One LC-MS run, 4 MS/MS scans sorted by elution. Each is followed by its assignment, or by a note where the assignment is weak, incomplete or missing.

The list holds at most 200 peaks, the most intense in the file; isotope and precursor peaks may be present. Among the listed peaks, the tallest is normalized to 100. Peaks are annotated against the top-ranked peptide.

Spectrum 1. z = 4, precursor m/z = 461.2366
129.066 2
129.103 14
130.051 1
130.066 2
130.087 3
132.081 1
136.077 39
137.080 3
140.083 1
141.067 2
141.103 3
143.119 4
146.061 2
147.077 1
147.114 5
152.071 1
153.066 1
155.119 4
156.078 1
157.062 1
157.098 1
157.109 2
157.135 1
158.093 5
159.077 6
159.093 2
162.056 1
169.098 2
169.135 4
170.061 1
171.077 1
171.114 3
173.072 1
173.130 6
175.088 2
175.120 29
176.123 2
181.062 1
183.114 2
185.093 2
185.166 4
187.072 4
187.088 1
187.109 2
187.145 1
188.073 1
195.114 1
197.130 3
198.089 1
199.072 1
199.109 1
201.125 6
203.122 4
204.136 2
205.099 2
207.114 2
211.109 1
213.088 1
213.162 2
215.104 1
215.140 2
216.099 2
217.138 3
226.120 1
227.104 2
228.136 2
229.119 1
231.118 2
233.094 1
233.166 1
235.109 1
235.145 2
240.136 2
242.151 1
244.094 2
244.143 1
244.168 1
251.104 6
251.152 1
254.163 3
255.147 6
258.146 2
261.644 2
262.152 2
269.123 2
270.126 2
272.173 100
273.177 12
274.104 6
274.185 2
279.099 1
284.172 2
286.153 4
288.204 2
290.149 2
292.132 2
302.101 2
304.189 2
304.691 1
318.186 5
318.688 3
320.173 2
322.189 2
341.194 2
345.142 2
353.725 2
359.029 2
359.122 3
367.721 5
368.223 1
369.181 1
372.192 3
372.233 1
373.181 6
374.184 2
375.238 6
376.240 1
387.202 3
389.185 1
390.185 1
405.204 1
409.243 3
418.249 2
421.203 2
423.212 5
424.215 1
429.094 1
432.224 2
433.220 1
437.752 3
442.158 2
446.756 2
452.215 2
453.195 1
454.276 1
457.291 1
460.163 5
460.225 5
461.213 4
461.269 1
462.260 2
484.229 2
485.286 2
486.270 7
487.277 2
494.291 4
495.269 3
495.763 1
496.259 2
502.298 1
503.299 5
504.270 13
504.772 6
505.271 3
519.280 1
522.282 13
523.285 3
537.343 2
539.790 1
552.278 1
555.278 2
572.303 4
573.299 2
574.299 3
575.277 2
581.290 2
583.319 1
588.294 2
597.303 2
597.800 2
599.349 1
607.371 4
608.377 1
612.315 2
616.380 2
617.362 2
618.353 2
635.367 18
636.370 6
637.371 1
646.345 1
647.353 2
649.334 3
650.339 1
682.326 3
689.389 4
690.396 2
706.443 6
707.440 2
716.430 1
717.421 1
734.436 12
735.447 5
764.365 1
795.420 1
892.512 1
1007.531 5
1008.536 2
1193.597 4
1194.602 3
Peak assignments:
y1 175.12
y2 272.17
y3 387.20
y4 486.27
y5 649.33
y6 764.37
b2 286.15
b3 423.21
b4 522.28
b4++ 261.64
b5 635.37
b5++ 318.19
b6 734.44
b6++ 367.72
b7++ 418.25
b8 892.51
b8++ 446.76
b9 1007.53
b9++ 504.27
b10++ 539.79
b11 1193.60
b11++ 597.30
y1-H2O 157.11
y1-NH3 158.09
y2-H2O 254.16
y2-NH3 255.15
b2-NH3 269.12
b3-H2O 405.20
b6-H2O 716.43
b7-H2O++ 409.24
b8-H2O++ 437.75
b9-H2O++ 495.27
b11-H2O++ 588.29
a5 607.37
a6 706.44
int TG-H2O 141.07
int TG 159.08
int VT-CO 173.13
int VT-H2O 183.11
int DP-CO 185.09
int VL-CO 185.17
int DA 187.07
int VD-CO 187.11
int VT 201.13
int DP 213.09
int VL 213.16
int VD 215.10
int VTG-H2O 240.14
int GDA 244.09
int N(deam)Y-CO 251.10
int VTG 258.15
int TGD 274.10
int N(deam)Y 279.10
int DAN(deam) 302.10
int TGDA 345.14
int GDAN(deam) 359.12
Y immonium 136.08
Y immonium M+1 137.08
y1 M+1 176.12
y2 M+1 273.18
b5++ M+1 318.69
b6++ M+1 368.22
b3 M+1 424.22
y4 M+1 487.28
b9++ M+1 504.77
b9++ M+2 505.27
b4 M+1 523.29
b11++ M+1 597.80
a5 M+1 608.38
b5 M+1 636.37
b5 M+2 637.37
y5 M+1 650.34
a6 M+1 707.44
b9 M+1 1008.54
b11 M+1 1194.60
Likeliest peptide: ERHVLVTGDAN(deam)YVDPR (prob. 0.90)
Formula: C79H124N24O27 | Error: +5.7 ppm | Protein: Filensin (BFSP1, Q12934) | Residues: 468-483

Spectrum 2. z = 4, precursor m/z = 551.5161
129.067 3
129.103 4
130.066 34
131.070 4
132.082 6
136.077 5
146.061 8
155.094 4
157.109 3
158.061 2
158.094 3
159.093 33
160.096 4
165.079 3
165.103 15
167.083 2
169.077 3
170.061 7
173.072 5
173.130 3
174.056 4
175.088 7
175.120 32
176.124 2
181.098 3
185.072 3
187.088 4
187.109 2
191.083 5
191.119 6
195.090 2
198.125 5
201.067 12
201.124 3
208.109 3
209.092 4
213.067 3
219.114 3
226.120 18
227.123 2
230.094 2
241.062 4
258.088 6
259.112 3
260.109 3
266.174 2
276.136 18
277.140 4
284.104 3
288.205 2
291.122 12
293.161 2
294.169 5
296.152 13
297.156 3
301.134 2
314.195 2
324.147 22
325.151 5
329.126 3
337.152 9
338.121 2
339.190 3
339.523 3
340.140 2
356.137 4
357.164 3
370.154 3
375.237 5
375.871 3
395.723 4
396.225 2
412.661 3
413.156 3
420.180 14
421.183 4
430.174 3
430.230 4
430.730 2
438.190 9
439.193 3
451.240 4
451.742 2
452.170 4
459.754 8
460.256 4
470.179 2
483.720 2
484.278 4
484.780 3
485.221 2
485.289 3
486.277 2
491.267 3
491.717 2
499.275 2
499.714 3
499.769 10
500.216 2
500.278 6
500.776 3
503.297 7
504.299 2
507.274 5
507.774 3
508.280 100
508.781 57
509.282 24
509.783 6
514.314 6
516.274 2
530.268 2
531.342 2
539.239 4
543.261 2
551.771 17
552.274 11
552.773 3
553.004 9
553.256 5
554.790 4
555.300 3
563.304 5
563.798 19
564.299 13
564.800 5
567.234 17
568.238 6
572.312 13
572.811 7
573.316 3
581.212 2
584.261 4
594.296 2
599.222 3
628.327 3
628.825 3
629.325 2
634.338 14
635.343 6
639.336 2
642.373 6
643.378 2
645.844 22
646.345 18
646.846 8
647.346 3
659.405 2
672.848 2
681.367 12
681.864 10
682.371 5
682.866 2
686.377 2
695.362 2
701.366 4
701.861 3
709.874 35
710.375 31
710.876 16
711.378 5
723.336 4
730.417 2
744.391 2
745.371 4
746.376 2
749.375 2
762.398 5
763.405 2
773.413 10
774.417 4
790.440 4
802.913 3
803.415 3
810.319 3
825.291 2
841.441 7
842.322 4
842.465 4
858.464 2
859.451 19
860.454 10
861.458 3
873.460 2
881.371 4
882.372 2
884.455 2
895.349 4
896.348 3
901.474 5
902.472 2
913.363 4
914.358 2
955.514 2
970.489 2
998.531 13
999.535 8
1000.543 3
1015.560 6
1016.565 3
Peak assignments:
y1 175.12
y4 531.34
y4++ 266.17
y5 659.41
y6 790.44
y6++ 395.72
y7++ 459.75
y8 1015.56
y8++ 508.28
y8+++ 339.19
y9++ 572.31
y10++ 645.84
y11++ 681.37
y12++ 709.87
b2 324.15
b3 438.19
b4 567.23
b6 842.32
b7 913.36
y1-H2O 157.11
y1-NH3 158.09
y2-NH3 314.20
y4-NH3 514.31
y5-NH3 642.37
y6-NH3 773.41
y7-NH3 901.47
y7-NH3++ 451.24
y8-NH3 998.53
y8-H2O++ 499.28
y8-NH3++ 499.77
y9-H2O++ 563.30
y9-NH3++ 563.80
y11-NH3++ 672.85
y12-NH3++ 701.37
b3-H2O 420.18
b6-H2O++ 412.66
b6-NH3++ 413.16
b7-H2O 895.35
a2 296.15
a4 539.24
int GA 129.07
int SL-CO 173.13
int AF-CO 191.12
int QP-CO 198.13
int SL 201.12
int AF 219.11
int QP 226.12
int QM 260.11
int FQ 276.14
int WN 301.13
int PQM 357.16
int WNE 430.17
int QPQM 485.22
int QSLR 485.29
W immonium 159.09
W immonium M+1 160.10
y1 M+1 176.12
int QP M+1 227.12
int FQ M+1 277.14
a2 M+1 297.16
b2 M+1 325.15
y8+++ M+1 339.52
y6++ M+1 396.23
b3-H2O M+1 421.18
b3 M+1 439.19
y7-NH3++ M+1 451.74
y7++ M+1 460.26
y8++ M+1 508.78
y8++ M+2 509.28
y8++ M+3 509.78
y9-NH3++ M+1 564.30
y9-NH3++ M+2 564.80
b4 M+1 568.24
y9++ M+1 572.81
y9++ M+2 573.32
y5-NH3 M+1 643.38
y10++ M+1 646.35
y10++ M+2 646.85
y10++ M+3 647.35
y11++ M+1 681.86
y11++ M+2 682.37
y12-NH3++ M+1 701.86
y12++ M+1 710.38
y12++ M+2 710.88
y12++ M+3 711.38
y6-NH3 M+1 774.42
b7-H2O M+1 896.35
y7-NH3 M+1 902.47
b7 M+1 914.36
y8-NH3 M+1 999.54
y8-NH3 M+2 1000.54
y8 M+1 1016.57
Likeliest peptide: HWNEW(diox)GAFQPQMQSLRR (prob. 0.85); else something unlisted (prob. 0.15)
Formula: C97H139N31O27S | Error: +8.0 ppm | Protein: Beta-crystallin B1 (CRYBB1, P53674) | Residues: 215-231

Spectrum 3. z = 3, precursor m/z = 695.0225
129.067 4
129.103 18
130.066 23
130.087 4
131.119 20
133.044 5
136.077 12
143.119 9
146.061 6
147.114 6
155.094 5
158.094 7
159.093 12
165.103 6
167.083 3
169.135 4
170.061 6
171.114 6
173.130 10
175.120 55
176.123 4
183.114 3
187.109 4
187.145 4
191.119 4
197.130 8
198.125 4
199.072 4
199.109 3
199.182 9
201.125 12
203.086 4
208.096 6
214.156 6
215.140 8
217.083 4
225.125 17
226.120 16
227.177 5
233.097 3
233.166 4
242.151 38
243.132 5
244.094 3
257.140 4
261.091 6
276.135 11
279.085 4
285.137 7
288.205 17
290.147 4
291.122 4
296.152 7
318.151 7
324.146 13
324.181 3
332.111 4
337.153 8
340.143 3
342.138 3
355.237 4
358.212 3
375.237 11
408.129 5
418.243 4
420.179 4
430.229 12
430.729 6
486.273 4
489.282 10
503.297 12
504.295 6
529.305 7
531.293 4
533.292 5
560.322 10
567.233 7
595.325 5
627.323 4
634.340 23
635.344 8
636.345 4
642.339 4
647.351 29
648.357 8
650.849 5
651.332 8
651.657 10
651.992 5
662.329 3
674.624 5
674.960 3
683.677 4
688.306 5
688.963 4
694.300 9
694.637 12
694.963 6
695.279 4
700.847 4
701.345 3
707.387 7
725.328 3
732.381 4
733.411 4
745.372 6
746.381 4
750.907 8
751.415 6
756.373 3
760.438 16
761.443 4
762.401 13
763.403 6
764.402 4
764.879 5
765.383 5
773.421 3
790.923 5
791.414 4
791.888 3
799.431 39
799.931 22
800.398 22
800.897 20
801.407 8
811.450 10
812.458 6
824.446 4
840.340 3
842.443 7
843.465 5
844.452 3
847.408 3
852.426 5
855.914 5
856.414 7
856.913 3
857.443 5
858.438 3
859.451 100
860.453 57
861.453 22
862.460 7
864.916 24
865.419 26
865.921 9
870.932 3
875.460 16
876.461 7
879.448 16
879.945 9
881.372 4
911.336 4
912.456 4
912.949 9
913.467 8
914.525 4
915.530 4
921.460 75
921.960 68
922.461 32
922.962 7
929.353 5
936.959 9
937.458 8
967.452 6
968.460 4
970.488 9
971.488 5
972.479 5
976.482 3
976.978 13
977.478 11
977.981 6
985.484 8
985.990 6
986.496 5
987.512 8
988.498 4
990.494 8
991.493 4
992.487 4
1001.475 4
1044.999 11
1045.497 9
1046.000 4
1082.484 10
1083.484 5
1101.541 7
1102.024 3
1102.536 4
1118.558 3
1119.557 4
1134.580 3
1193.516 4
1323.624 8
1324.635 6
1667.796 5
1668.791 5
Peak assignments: nothing assigned
Likeliest peptide: unknown

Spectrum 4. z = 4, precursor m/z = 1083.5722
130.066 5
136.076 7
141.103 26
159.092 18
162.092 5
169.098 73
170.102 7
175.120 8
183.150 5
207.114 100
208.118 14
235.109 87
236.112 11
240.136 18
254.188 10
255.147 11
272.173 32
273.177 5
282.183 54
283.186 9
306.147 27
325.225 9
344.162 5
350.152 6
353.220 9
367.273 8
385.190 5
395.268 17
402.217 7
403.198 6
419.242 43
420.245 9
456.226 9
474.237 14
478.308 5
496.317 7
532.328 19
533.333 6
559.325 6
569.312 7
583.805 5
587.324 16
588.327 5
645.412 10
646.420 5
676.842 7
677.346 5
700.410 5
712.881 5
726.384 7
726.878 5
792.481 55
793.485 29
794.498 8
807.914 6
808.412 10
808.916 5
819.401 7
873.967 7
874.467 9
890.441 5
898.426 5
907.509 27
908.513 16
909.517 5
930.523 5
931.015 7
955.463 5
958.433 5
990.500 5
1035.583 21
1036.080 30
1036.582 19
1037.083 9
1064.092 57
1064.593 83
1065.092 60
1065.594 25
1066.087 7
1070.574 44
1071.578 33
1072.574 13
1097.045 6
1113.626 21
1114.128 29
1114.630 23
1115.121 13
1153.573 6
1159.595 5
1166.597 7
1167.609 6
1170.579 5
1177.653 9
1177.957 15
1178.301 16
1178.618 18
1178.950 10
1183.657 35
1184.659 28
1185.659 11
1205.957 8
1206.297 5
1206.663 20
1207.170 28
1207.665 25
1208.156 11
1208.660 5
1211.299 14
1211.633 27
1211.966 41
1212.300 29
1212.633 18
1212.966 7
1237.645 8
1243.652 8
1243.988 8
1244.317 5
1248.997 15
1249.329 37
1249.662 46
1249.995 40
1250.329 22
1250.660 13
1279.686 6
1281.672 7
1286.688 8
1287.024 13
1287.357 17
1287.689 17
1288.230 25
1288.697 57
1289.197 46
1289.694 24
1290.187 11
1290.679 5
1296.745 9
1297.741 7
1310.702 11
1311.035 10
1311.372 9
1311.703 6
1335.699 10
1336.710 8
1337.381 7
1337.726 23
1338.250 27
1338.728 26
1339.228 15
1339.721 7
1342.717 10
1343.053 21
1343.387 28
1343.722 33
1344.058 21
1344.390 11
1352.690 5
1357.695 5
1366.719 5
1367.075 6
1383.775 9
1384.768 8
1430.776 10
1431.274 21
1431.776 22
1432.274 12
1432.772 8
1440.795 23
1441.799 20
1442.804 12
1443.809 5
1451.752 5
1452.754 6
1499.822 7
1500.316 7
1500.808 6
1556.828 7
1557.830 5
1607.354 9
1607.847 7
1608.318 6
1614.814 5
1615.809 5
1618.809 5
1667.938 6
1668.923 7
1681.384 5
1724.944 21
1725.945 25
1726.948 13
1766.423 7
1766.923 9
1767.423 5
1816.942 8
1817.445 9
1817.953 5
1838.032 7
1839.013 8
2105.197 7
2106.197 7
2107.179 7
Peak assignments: nothing assigned
Likeliest peptide: unidentified

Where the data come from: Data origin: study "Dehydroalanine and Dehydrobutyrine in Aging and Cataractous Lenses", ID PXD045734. Species sampled: Homo sapiens. Sample details: material: lens fiber cells; extract: urea-insoluble fraction. The digesting enzyme was trypsin. Fragmentation: HCD; instrument: Q Exactive.